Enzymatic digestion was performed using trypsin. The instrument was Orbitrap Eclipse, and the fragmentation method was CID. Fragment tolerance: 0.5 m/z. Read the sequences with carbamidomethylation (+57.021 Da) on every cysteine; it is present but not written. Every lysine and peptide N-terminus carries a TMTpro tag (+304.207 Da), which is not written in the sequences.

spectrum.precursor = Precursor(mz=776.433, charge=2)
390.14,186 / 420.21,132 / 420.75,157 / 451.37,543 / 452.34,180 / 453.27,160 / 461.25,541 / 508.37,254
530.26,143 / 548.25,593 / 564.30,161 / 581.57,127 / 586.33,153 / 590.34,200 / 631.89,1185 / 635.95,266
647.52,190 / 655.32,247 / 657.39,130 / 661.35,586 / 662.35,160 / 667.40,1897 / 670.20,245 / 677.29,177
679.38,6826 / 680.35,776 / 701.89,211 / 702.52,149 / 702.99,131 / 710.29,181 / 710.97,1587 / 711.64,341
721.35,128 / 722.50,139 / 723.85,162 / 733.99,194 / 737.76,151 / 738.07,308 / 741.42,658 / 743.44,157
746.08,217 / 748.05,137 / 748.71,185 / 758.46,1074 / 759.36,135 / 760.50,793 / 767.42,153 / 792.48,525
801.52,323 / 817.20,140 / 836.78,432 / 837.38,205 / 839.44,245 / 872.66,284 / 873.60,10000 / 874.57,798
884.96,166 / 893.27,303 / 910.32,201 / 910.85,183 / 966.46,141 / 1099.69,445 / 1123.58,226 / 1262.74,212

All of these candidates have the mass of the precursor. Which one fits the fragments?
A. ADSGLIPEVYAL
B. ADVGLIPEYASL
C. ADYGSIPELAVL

B: ADVGLIPEYASL. b and y ions matched to peaks: 1 for A, 9 for B and 1 for C.

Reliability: firm, 99%
Fragment annotation:
873.60  b6+
679.38  y6+
874.57  b6+ isotope
760.50  b5+
680.35  y6+ isotope
661.35  y6-H2O+
792.48  y7+
1099.69  b8+
1262.74  b9+
590.34  b3+
662.35  y6-H2O+ isotope